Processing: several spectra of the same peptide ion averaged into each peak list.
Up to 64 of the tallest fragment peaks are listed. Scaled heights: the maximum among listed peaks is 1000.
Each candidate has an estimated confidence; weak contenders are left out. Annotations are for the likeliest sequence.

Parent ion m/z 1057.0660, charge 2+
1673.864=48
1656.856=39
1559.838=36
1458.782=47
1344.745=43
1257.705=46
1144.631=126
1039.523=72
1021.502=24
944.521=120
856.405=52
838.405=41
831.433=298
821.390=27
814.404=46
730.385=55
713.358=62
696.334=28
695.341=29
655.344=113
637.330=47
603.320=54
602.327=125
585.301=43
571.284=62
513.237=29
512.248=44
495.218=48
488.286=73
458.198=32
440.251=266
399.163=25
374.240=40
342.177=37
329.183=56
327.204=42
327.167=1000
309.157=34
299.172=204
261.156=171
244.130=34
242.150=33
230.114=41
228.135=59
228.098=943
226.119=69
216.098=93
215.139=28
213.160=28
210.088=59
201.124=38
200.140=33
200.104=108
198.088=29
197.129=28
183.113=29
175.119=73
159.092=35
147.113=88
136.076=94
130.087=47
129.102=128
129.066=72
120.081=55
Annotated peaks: 147.11 (y1 +K); 261.16 (y2 +N); 374.24 (y3 +I); 488.29 (y4 +N); 602.33 (y5 +N); 730.39 (y6 +Q); 831.43 (y7 +T); 944.52 (y8 +I); 1144.63 (y10 +SL); 1257.71 (y11 +L); 1344.75 (y12 +S); 1458.78 (y13 +N); 1559.84 (y14 +T); 1673.86 (y15 +N); 228.10 (b2 +(fo)-AQ); 327.17 (b3 +V); 440.25 (b4 +I); 655.34 (b6 +NT); 129.10 (y1-18); 130.09 (y1-17); 244.13 (y2-17); 585.30 (y5-17); 713.36 (y6-17); 814.40 (y7-17); 1656.86 (y15-17); 210.09 (b2-18); 309.16 (b3-18); 637.33 (b6-18); 838.41 (b8-18); 200.10 (a2); 299.17 (a3); 183.11 (int SL-18); 197.13 (int IT-18); 198.09 (int NT-18); 200.14 (int QV-28); 201.12 (int SL); 213.16 (int VI); 215.14 (int IT); 216.10 (int NT); 228.14 (int QV); 230.11 (int TQ); 327.20 (int VIN); 329.18 (int INT); 342.18 (int NNI); 458.20 (int TQNN); 603.32 (y5+i)
Candidate: (fo)-AQVINTNSLSLITQNNINK
Conf.: 0.99
Mods: formylation on the N-terminus; Calculated monoisotopic mass: 2112.1175 Da; Matched intensity: 86%; Organism: Escherichia coli

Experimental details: The analysed material came from Escherichia coli. For these spectra the fragmentation method was HCD.